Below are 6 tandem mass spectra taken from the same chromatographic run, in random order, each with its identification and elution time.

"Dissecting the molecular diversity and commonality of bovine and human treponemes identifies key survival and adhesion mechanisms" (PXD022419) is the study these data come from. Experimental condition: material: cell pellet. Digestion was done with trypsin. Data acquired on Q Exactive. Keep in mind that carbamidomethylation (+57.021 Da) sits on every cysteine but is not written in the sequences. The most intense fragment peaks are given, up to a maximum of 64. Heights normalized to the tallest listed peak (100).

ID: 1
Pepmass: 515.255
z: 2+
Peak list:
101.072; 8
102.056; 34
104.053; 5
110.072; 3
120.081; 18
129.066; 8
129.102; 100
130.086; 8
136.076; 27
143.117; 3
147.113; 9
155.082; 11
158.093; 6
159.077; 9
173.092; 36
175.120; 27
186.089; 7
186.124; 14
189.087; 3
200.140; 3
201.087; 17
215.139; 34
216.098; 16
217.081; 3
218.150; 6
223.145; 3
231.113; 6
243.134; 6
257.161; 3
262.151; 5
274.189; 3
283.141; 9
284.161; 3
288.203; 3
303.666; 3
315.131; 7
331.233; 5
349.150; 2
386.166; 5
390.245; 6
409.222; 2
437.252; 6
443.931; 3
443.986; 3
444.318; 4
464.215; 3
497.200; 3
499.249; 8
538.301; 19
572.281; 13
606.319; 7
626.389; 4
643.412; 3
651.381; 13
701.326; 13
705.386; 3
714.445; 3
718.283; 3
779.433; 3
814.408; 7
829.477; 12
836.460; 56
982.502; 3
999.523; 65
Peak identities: 175.120 y1 +R, 262.151 y2 +S, 409.222 y3 +F, 572.281 y4 +Y, 701.326 y5 +E, 814.408 y6 +I, 216.098 b2 +TN, 158.093 y1-NH3, 102.056 immonium E, 120.081 immonium F, 136.076 immonium Y
Best hit: TNIEYFSR
Match probability: 99%
Likely also present: LEDGKYGQLTYVR (3+, m/z 514.61): 243.134 b2, 274.189 y2, 437.252 y3, 538.301 y4, 651.381 y5, 836.460 y7, 999.523 y8
tR = 40.0 min

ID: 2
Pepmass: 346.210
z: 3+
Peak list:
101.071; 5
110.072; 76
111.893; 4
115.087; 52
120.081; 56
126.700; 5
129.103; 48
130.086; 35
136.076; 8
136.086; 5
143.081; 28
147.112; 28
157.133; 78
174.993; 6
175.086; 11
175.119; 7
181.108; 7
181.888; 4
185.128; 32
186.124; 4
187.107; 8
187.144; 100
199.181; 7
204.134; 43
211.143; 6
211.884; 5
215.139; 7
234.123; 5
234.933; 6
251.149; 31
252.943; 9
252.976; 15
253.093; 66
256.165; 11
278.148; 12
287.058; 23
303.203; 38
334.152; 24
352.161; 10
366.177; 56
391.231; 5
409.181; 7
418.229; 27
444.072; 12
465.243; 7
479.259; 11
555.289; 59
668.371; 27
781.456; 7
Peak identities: 147.112 y1 +K, 204.134 y2 +G, 303.203 y3 +V, 418.229 y4 +D, 555.289 y5 +H, 278.148 y5 2+, 668.371 y6 +L, 781.456 y7 +L, 391.231 y7 2+, 185.128 b2 +IA, 256.165 b3 +A, 129.103 y1-H2O, 130.086 y1-NH3, 186.124 y2-H2O, 187.107 y2-NH3, 157.133 a2, 115.087 AA-CO internal, 143.081 AA internal, 251.149 LH internal, 253.093 HD internal, 352.161 HDV internal, 366.177 LHD internal, 409.181 HDVG internal, 465.243 LHDV internal, 479.259 LLHD internal, 110.072 immonium H
Best hit: IAALLHDVGK
Match probability: 98%
tR = 36.8 min

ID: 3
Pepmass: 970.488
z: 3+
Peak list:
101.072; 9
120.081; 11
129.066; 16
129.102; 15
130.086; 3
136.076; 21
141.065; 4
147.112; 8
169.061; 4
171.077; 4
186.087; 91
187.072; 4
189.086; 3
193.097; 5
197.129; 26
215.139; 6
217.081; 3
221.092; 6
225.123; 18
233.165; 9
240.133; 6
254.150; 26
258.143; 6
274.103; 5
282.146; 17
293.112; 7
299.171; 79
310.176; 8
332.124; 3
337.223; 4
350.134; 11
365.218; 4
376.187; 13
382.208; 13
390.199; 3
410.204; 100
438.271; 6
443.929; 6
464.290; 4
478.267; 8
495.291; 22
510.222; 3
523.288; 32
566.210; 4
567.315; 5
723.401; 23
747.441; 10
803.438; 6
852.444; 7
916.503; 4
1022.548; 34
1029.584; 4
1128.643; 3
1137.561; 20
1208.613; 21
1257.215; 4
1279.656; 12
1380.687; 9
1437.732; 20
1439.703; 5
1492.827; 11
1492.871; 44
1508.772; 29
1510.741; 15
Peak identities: 147.112 y1 +K, 310.176 y2 +Y, 438.271 y3 +K, 567.315 y4 +E, 723.401 y6 +GV, 852.444 y7 +E, 1022.548 y9 +GL, 1137.561 y10 +D, 1208.613 y11 +A, 1279.656 y12 +A, 1380.687 y13 +T, 1437.732 y14 +G, 1508.772 y15 +A, 225.123 b2 +[Gln->pyro-Glu]-QI, 282.146 b3 +G, 410.204 b4 +Q, 523.288 b5 +I, 129.102 y1-H2O, 130.086 y1-NH3, 197.129 a2, 254.150 a3, 382.208 a4, 495.291 a5, 129.066 AG internal, 169.061 EG-H2O internal, 171.077 TS-H2O internal, 186.087 GQ internal, 187.072 EG internal, 189.086 TS internal, 193.097 GY-CO internal, 215.139 LT internal, 217.081 SE internal, 221.092 GY internal, 240.133 EK-H2O internal, 258.143 EK internal, 274.103 SEG internal, 293.112 YE internal, 299.171 IGQ internal, 332.124 EGY-H2O internal, 350.134 EGY internal, 101.072 immonium Q, 136.076 immonium Y
Best hit: [Gln->pyro-Glu]-QIGQILTSEGYEVAGTAADGLEGVEKYK
Match probability: 99%
Likely also present: LFDAPPGIVLLAATGLNEK (2+, m/z 970.05): 376.187 b3, 390.199 y3, 916.503 y9, 1492.871 y15
tR = 80.3 min

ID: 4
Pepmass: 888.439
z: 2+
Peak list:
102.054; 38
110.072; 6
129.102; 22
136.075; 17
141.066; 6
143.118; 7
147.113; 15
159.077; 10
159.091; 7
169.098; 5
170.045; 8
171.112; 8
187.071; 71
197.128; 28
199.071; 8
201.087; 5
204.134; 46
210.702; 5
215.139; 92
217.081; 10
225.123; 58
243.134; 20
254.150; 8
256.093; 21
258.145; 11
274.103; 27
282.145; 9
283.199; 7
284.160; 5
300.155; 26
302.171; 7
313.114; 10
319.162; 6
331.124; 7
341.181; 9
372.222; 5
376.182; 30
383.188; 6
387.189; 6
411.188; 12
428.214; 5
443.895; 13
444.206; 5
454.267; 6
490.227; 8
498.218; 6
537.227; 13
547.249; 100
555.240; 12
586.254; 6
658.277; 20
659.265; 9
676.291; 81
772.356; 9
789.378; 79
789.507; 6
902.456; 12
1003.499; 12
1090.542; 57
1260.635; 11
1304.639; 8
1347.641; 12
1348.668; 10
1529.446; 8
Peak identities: 147.113 y1 +K, 204.134 y2 +G, 319.162 y3 +D, 376.182 y4 +G, 490.227 y5 +N, 547.249 y6 +G, 676.291 y7 +E, 789.378 y8 +I, 902.456 y9 +I, 1003.499 y10 +T, 1090.542 y11 +S, 1260.635 y13 +GL, 243.134 b2 +EL, 300.155 b3 +G, 129.102 y1-H2O, 658.277 y7-H2O, 659.265 y7-NH3, 772.356 y8-NH3, 225.123 b2-H2O, 282.145 b3-H2O, 411.188 b4-H2O, 498.218 b5-H2O, 555.240 b6-H2O, 102.054 a1, 215.139 a2, 143.118 LG-CO internal, 159.077 GE-CO internal, 171.112 LG internal, 187.071 GE internal, 199.071 ES-H2O internal, 217.081 ES internal, 256.093 GES-H2O internal, 258.145 SGL internal, 274.103 GES internal, 284.160 LST-H2O internal, 302.171 LST internal, 331.124 GESG internal, 387.189 LGES internal
Best hit: ELGESGLSTIIEGNGDGK
Match probability: 99%
tR = 55.4 min

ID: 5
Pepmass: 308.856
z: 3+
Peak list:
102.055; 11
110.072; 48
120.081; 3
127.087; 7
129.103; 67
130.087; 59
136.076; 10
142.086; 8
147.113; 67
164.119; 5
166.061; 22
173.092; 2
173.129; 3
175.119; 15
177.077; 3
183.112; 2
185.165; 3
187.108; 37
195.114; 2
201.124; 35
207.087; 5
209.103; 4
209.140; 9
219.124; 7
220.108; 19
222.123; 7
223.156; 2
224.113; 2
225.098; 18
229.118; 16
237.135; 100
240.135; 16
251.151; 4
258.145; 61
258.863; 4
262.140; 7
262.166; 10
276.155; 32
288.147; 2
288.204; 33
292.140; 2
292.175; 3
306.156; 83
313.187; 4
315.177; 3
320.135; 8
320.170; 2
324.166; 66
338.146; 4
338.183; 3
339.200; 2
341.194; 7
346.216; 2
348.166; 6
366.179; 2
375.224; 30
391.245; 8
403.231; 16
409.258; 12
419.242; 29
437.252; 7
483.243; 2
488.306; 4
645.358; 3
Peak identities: 147.113 y1 +K, 276.155 y2 +E, 375.224 y3 +V, 488.306 y4 +I, 237.135 b2 +VH, 324.166 b3 +S, 437.252 b4 +I, 129.103 y1-H2O, 130.087 y1-NH3, 258.145 y2-H2O, 219.124 b2-H2O, 306.156 b3-H2O, 419.242 b4-H2O, 209.140 a2, 409.258 a4, 173.129 SI-CO internal, 183.112 SI-H2O internal, 201.124 SI internal, 207.087 HS-H2O internal, 225.098 HS internal, 229.118 VE internal, 320.170 HSI-H2O internal, 338.183 HSI internal, 102.055 immonium E, 110.072 immonium H
Best hit: VHSIIVEK
Match probability: 99%
tR = 24.0 min

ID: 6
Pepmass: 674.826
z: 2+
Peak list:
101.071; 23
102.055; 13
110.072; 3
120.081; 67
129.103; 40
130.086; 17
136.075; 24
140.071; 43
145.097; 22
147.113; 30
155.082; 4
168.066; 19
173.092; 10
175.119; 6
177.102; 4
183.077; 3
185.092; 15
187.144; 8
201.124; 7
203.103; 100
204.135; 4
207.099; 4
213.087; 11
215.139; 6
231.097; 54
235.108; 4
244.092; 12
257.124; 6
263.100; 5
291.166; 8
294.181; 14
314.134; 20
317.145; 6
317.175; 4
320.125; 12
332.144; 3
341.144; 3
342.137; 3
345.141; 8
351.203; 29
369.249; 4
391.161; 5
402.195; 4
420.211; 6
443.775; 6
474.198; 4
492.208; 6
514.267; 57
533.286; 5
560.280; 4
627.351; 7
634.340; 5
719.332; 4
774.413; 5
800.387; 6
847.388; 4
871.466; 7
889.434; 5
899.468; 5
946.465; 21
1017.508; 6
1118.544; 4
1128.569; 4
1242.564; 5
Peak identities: 147.113 y1 +K, 294.181 y2 +F, 351.203 y3 +G, 514.267 y4 +Y, 627.351 y5 +I, 774.413 y6 +F, 889.434 y7 +D, 946.465 y8 +G, 1017.508 y9 +A, 1118.544 y10 +T, 231.097 b2 +TE, 332.144 b3 +T, 129.103 y1-H2O, 130.086 y1-NH3, 213.087 b2-H2O, 314.134 b3-H2O, 203.103 a2, 145.097 TA-CO internal, 155.082 TA-H2O internal, 173.092 TA internal, 235.108 DF-CO internal, 244.092 AGD internal, 263.100 DF internal, 320.125 GDF internal, 345.141 TAGD internal, 391.161 AGDF internal, 102.055 immonium E, 120.081 immonium F, 136.075 immonium Y
Best hit: TETAGDFIYGFK
Match probability: 99%
tR = 58.1 min